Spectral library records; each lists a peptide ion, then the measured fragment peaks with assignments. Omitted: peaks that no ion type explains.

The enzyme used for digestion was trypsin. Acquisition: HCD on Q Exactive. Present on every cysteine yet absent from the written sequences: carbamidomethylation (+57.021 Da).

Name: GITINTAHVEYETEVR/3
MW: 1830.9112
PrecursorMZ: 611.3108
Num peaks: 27
136.076 19 Imm-Y
143.118 100 a(2)
171.113 23 b(2)
175.119 17 y(1)
187.144 54 IT-CO internal
197.129 7 IT-H2O internal
209.105 6 AH internal
209.139 8 HV-CO internal
215.139 12 IT internal
216.098 12 NT internal
228.134 6 IN internal
237.135 8 HV internal
254.150 13 b(3)-H2O
272.160 11 b(3)
274.187 25 y(2)
310.151 5 TAH internal
424.193 8 NTAH internal
504.278 12 y(4)
581.279 17 y(9)^2
633.321 6 y(5)
724.345 8 y(12)^2
796.383 17 y(6)
831.411 6 y(14)^2
925.425 43 y(7)
1024.495 43 y(8)
1161.552 28 y(9)
1232.591 8 y(10)
ID confidence: 0.99

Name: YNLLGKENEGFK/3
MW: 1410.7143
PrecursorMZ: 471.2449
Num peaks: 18
120.081 19 Imm-F
129.102 42 y(1)-H2O
130.086 16 y(1)-NH3
136.076 100 Imm-Y
147.113 16 y(1)
186.124 9 GK internal
200.140 16 NL-CO internal
228.135 6 NL internal
261.087 8 b(2)-NH3
278.114 19 b(2)
294.181 5 y(2)
351.202 8 y(3)
454.727 8 y(8)^2
511.268 5 y(9)^2
594.291 6 y(5)
723.331 13 y(6)
908.445 17 y(8)
1021.532 5 y(9)
ID confidence: 0.99

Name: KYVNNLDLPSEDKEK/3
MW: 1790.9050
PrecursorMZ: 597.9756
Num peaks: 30
129.103 96 y(1)-H2O
130.086 22 y(1)-NH3
136.076 36 Imm-Y
147.113 22 y(1)
186.124 23 VN-CO internal
201.124 9 LD-CO internal
214.119 12 VN internal
228.135 15 NL internal
229.094 12 NN internal
229.119 12 LD internal
244.130 12 DK internal
292.165 10 b(2)
391.234 19 b(3)
404.250 27 y(3)
416.706 38 y(7)^2
429.160 25 PSED internal
457.206 10 NNLD internal
488.253 15 b(4)-NH3
505.276 11 b(4)
557.261 23 PSEDK internal
602.292 34 b(5)-NH3
619.319 22 b(5)
648.323 11 y(5)
686.301 13 PSEDKE internal
735.350 51 y(6)
832.405 100 y(7)
847.432 81 b(7)
945.487 11 y(8)
960.519 15 b(8)
1060.511 19 y(9)
ID confidence: 0.99

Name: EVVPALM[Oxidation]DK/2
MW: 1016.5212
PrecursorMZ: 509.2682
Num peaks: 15
129.103 41 y(1)-H2O
130.086 18 y(1)-NH3
147.113 33 y(1)
201.124 100 a(2)
211.108 12 b(2)-H2O
229.118 41 b(2)
282.181 18 PAL internal
345.678 22 y(6)^2
458.262 19 y(4)-CH4SO
522.260 18 y(4)
529.302 11 y(5)-CH4SO
593.298 18 y(5)
626.351 48 y(6)-CH4SO
690.352 56 y(6)
789.424 13 y(7)
ID confidence: 0.99

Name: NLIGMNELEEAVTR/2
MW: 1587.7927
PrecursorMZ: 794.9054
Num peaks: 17
171.113 5 IG internal
175.118 5 y(1)
200.139 100 a(2)
228.134 51 b(2)
244.093 6 NE internal
276.167 6 y(2)
341.217 18 b(3)
398.242 4 b(4)
446.273 12 y(4)
575.316 9 y(5)
704.360 12 y(6)
817.446 13 y(7)
946.485 8 y(8)
1060.525 28 y(9)
1191.568 11 y(10)
1248.588 63 y(11)
1361.683 12 y(12)
ID confidence: 0.99

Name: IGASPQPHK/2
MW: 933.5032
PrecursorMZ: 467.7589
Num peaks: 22
129.103 24 y(1)-H2O
130.086 11 y(1)-NH3
143.118 13 a(2)
147.113 14 y(1)
159.077 13 AS internal
171.113 55 b(2)
207.125 7 PH-CO internal
216.098 11 GAS internal
226.119 20 PQ internal
235.120 54 PH internal
242.151 14 b(3)
266.160 8 y(2)-H2O
284.174 12 y(2)
303.673 11 y(5)^2
363.216 19 y(3)-H2O
381.225 100 y(3)
492.259 8 y(4)-NH3
606.337 51 y(5)
693.371 22 y(6)
764.404 15 y(7)
803.419 8 y(8)-H2O
821.428 61 y(8)
ID confidence: 0.99